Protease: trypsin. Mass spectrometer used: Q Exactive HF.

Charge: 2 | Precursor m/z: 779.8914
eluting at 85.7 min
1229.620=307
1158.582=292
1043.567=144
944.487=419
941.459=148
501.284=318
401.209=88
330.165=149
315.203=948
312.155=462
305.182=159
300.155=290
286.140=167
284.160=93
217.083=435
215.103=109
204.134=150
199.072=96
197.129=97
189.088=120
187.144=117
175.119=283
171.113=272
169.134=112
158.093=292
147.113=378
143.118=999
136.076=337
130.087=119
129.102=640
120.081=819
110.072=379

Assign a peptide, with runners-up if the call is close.
DTIADVDASGLWPAK [0.90] or DTIADVDASGIWPAK [0.10]

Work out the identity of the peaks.
129.102 = y1-H2O, 130.087 = y1-NH3, 143.118 = int GL-CO, 147.113 = y1, 171.113 = int GL, 189.088 = a2, 199.072 = b2-H2O, 215.103 = int DV, 217.083 = b2, 286.140 = int ADV, 300.155 = int IAD, 312.155 = b3-H2O, 315.203 = y3, 330.165 = b3, 401.209 = b4, 501.284 = y4, 944.487 = y9, 1158.582 = y11, 1229.620 = y12